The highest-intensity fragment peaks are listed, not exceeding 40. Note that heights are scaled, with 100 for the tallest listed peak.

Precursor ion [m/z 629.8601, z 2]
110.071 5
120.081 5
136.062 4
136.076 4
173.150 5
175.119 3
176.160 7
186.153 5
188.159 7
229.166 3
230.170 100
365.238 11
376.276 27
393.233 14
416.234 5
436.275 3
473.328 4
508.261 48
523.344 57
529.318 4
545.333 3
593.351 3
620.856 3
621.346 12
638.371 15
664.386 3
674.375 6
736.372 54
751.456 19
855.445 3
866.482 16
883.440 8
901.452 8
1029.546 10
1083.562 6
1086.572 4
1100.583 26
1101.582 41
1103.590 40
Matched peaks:
* 230.170 = tag ion
* 508.261 = b2
* 751.456 = y6
* 866.482 = y7
* 638.371 = y5
* 393.233 = b1
* 621.346 = b3
* 365.238 = a1
* 110.071 = Imm-H
* 136.076 = Imm-Y
* 593.351 = a3
* 175.119 = y1
* 620.856 = parent-H2O++
Top candidate: (tmt)-YDLVVHQR - 98%
PTMs: a TMT 6/10/11-plex tag on the N-terminus
Elemental formula: C54[13C]4H92N15[15N]O15
Calculated mass: 1257.7033 Da
Matched intensity: 42%
Cleavages seen: 4 of 7
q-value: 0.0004
Residues the ladder does not order: V4-Q7

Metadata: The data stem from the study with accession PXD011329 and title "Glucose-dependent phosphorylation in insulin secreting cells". Sample species: Rattus norvegicus. Experimental condition: strain: INS-1E; material: cell lysate; medium: Krebs-Ringer bicarbonate HEPES buffer; extract: TiO2 phosphopeptide-enriched; multiplexed conditions: high glucose 16.7 mM and low glucose 2.5 mM at 5, 30 and 60 min. The enzyme used for digestion was trypsin. The data come from LTQ Orbitrap Elite.